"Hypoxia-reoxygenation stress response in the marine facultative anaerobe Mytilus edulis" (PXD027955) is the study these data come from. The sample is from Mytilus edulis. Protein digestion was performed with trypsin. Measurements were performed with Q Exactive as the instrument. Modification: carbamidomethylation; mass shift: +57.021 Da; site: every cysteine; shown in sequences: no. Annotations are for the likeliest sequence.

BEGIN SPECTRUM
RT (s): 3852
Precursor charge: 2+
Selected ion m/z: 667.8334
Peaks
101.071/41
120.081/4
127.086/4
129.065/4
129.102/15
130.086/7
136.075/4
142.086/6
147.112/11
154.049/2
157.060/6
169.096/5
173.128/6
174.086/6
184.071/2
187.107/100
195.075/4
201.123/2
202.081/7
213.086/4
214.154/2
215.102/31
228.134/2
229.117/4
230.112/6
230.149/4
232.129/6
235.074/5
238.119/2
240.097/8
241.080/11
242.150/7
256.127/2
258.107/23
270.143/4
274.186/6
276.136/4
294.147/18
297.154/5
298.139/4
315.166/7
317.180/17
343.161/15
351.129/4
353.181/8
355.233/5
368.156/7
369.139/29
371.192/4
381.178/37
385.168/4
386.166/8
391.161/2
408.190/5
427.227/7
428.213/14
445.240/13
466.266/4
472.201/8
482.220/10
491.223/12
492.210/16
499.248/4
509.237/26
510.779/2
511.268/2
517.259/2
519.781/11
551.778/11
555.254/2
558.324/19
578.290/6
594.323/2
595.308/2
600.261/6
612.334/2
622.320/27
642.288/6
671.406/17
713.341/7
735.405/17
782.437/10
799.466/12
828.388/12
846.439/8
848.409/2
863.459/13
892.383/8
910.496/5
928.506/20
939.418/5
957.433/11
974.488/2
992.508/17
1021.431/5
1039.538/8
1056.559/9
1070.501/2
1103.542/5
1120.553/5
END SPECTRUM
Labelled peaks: {"y1": 147.112, "y2": 294.147, "y3": 381.178, "y4": 509.237, "y5": 622.320, "y6": 735.405, "y7": 863.459, "y8": 992.508, "y9": 1120.553, "b2": 215.102, "b3": 343.161, "b4": 472.201, "b5": 600.261, "b6": 713.341, "y1-H2O": 129.102, "y1-NH3": 130.086, "y2-CH4SO": 230.149, "y2-H2O": 276.136, "y3-CH4SO": 317.180, "y4-CH4SO": 445.240, "y4-H2O": 491.223, "y4-NH3": 492.210, "y5-CH4SO": 558.324, "y6-CH4SO": 671.406, "y7-CH4SO": 799.466, "y7-NH3": 846.439, "y8-CH4SO": 928.506, "y8-H2O": 974.488, "y9-CH4SO": 1056.559, "y9-NH3": 1103.542, "y9-H2O 2+": 551.778, "a2": 187.107, "a3": 315.166, "QL-CO internal": 214.154, "VQ internal": 228.134, "QE-CO internal": 230.112, "SM[+15.9949] internal": 235.074, "QE-H2O internal": 240.097, "QL internal": 242.150, "QE internal": 258.107, "EQL-H2O internal": 353.181, "QLI internal": 355.233, "QEQ-H2O internal": 368.156, "EQL internal": 371.192, "QEQ internal": 386.166, "QEQL internal": 499.248, "imm. Q": 101.071}
Peptide: DVQEQLIQSM[+15.9949]K
Chance of being right: 99%
Modifications: oxidation on M10
Matched intensity: 69%
Bonds covered: 9 of 10
Likely co-fragmented peptide: NSLESYSFNM[+15.9949]K (2+), giving b2 202.081, y3 408.190, y4 555.254, y5 642.288, y7 892.383, y8 1021.431